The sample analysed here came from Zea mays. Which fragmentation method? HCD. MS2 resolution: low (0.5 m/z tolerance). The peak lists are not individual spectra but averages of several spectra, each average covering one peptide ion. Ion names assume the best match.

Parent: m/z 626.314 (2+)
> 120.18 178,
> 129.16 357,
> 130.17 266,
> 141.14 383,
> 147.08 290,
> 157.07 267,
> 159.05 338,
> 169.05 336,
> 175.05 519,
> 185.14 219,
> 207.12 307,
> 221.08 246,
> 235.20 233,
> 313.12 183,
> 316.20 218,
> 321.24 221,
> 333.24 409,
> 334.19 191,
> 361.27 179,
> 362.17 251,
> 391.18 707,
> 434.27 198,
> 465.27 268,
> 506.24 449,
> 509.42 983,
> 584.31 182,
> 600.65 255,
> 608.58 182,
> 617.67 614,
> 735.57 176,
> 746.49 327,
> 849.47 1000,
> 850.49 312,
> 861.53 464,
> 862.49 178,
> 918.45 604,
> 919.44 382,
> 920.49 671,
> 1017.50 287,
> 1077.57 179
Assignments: 147.08 y1 +K, 321.24 y3 +SS, 434.27 y4 +I, 735.57 y7 +SVD, 849.47 y9 +GG, 920.49 y10 +A, 1017.50 y11 +P, 509.42 y11(2+), 235.20 b2 +FS, 129.16 y1-H2O, 207.12 a2, 1077.57 a12, 617.67 parent-H2O(2+), 850.49 y9 iso1
Best candidate: FSPAGGSVDISSK
Reliability: secure
Other possibilities: -
PTMs: none
Organism: Zea mays
Order taken from the database: F1-S2, S7-D9